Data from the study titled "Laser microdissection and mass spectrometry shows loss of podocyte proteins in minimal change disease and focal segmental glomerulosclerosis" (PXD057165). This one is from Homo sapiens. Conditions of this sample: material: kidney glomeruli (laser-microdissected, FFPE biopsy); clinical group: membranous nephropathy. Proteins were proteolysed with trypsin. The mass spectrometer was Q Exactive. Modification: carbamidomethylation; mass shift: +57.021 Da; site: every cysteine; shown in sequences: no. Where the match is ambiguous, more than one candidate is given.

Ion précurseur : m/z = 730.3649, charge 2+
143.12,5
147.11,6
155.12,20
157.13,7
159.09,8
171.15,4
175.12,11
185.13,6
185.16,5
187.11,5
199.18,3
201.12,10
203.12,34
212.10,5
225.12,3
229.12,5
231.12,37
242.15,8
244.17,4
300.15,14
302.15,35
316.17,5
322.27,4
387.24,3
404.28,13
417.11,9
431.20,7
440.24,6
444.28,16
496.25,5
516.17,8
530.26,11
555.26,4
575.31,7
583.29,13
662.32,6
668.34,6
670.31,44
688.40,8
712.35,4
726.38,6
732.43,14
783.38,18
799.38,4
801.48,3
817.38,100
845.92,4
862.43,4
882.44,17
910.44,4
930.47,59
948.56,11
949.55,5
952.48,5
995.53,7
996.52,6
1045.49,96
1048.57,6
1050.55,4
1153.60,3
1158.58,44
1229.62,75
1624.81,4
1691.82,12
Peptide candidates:
- VMALDIFSSYTGR - 0.99
PTMs: none; Chemical formula: C65H102N16O20S; Calculated mass: 1458.7177 Da; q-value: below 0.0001; From protein: Multiple PDZ domain protein (MPDZ, O75970); Taxon: Homo sapiens; Residues the ladder does not order: V1-M2, Y10-G12
Matched peaks: internal AL-CO at 157.13; y1 at 175.12; internal AL at 185.13; internal LD-CO at 201.12; a2 at 203.12; internal LD at 229.12; b2 at 231.12; internal ALD at 300.15; b3 at 302.15; internal MALD at 431.20; y4 at 496.25; b5 at 530.26; y5 at 583.29; y6 at 670.31; y7-H2O at 799.38; y7 at 817.38; y8 at 930.47; y9 at 1045.49; y10 at 1158.58; y11 at 1229.62